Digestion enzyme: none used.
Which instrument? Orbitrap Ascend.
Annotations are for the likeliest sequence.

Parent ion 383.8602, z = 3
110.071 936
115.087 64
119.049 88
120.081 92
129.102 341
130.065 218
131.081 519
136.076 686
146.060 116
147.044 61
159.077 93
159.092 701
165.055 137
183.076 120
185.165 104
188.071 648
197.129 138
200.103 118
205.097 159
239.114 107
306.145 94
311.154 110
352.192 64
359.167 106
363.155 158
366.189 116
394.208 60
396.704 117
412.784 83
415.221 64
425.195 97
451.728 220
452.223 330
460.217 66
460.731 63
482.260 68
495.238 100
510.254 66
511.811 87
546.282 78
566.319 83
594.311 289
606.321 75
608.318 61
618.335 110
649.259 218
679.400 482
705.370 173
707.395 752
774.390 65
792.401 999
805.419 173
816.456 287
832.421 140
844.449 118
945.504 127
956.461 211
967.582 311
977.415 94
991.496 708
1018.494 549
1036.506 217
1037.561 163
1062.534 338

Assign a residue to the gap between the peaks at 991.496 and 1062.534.
Between the peaks lies a gap of 71.038, matching alanine (A), for which the residue mass is 71.037.

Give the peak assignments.
205.097 y1 +W, 618.335 y4 +KRE, 705.370 y5 +S, 792.401 y6 +S, 396.704 y6²⁺, 460.731 y7²⁺ +Q, 991.496 y8 +A, 1062.534 y9 +A, 159.077 b2 +SA, 774.390 y6-H2O, 451.728 y7-H2O²⁺, 452.223 y7-NH3²⁺, 131.081 a2, 159.092 W immonium

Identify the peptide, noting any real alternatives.
1. SAAQSSKREW (prob. 0.99)
Another precursor seems to contribute: LVRNSHHTW [z=3] - 306.145 y2, 707.395 b6, 844.449 b7, 945.504 b8, 1036.506 y8